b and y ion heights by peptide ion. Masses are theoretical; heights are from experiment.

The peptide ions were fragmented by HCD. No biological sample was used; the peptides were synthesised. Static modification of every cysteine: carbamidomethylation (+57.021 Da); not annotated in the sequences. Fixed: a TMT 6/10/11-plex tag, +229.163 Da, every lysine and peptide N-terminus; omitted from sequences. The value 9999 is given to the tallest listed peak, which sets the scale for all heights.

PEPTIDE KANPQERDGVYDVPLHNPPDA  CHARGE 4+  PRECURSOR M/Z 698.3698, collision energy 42
205.082   400 [y2]; 294.218   300 [b1(2+)];
302.135   6098 [y3]; 329.736   200 [b2(2+)];
386.758   1000 [b3(2+)]; 399.187   8197 [y4];
428.259   100 [b7(3+)]; 466.602   300 [b8(3+)];
485.609   200 [b9(3+)]; 499.313   400 [b5(2+)];
518.632   200 [b10(3+)]; 563.835   300 [b6(2+)];
572.986   500 [b11(3+)]; 587.428   600 [b1];
611.328   9999 [b12(3+)]; 641.885   200 [b7(2+)];
644.351   1400 [b13(3+)]; 658.465   200 [b2];
676.702   600 [b14(3+)]; 699.399   1000 [b8(2+)];
714.397   100 [b15(3+)]; 727.909   200 [b9(2+)];
772.508   600 [b3]; 777.444   400 [b10(2+)];
858.975   300 [b11(2+)]; 916.489   7900 [b12(2+)];
966.023   1400 [b13(2+)]; 1014.549   600 [b14(2+)];
1071.091   300 [b15(2+)]; 1126.662   100 [b6]

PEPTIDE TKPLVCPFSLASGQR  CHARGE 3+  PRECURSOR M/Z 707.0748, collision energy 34
175.119   1800 [y1]; 331.218   800 [b1];
344.742   3401 [b2(2+)]; 360.199   400 [y3];
393.268   400 [b3(2+)]; 447.231   1000 [y4];
449.810   6498 [b4(2+)]; 481.756   800 [y9(2+)];
499.344   7299 [b5(2+)]; 518.268   1999 [y5];
561.772   800 [y10(2+)]; 579.359   9999 [b6(2+)];
627.886   300 [b7(2+)]; 631.352   1300 [y6];
688.476   900 [b2]; 701.420   3501 [b8(2+)];
716.374   200 [y13(2+)]; 718.384   3401 [y7];
744.936   1899 [b9(2+)]; 801.478   500 [b10(2+)];
836.997   500 [b11(2+)]; 865.453   1200 [y8];
880.513   100 [b12(2+)]; 895.003   500 [y14(2+)];
898.613   700 [b4]; 962.505   5000 [y9];
973.053   200 [b14(2+)]; 997.681   900 [b5];
1122.536   1700 [y10]; 1157.712   400 [b6];
1221.604   500 [y11]; 1431.741   300 [y13]

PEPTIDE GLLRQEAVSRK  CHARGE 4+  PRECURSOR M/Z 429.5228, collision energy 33
335.234   6000 [b4(2+)]; 376.276   6000 [y1];
395.261   9999 [y5(2+)]; 399.263   1999 [b5(2+)];
400.276   7997 [b2]; 447.272   1999 [b10(3+)];
459.782   3999 [y6(2+)]; 463.785   6000 [b6(2+)];
499.303   6000 [b7(2+)]; 513.360   1999 [b3];
523.811   6000 [y7(2+)]; 548.837   1999 [b8(2+)]

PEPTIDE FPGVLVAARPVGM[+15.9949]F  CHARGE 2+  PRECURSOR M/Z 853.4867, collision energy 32
370.143   100 [y3]; 377.239   9999 [b1];
474.291   200 [b2]; 531.313   300 [b3];
566.264   600 [y5]; 570.858   1100 [b9(2+)];
630.381   800 [b4]; 665.371   400 [y13(2+)];
668.919   200 [b11(2+)]; 697.430   100 [b12(2+)];
743.465   700 [b5]; 770.947   400 [b13(2+)];
793.403   200 [y7]; 842.534   700 [b6];
864.440   400 [y8]; 913.571   300 [b7];
963.508   300 [y9]; 984.608   200 [b8];
1076.592   400 [y10]; 1140.709   100 [b9];
1329.735   2099 [y13]

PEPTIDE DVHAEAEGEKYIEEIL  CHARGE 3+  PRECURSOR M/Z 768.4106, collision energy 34
132.102   898 [y1]; 245.186   1282 [y2];
291.166   6283 [b3(2+)]; 326.684   3591 [b4(2+)];
345.197   2821 [b1]; 391.206   9999 [b5(2+)];
426.724   7181 [b6(2+)]; 444.266   2821 [b2];
491.246   4871 [b7(2+)]; 503.271   513 [y4];
519.756   2436 [b8(2+)]; 581.324   3462 [b3];
584.278   1795 [b9(2+)]; 652.362   898 [b4];
762.907   3334 [b10(2+)]; 781.404   1410 [b5];
844.438   3077 [b11(2+)]; 852.441   898 [b6];
900.980   2052 [b12(2+)]; 965.502   2692 [b13(2+)];
981.484   641 [b7]; 1030.023   3591 [b14(2+)];
1136.676   257 [y7]; 1167.548   385 [b9];
1322.740   385 [y9]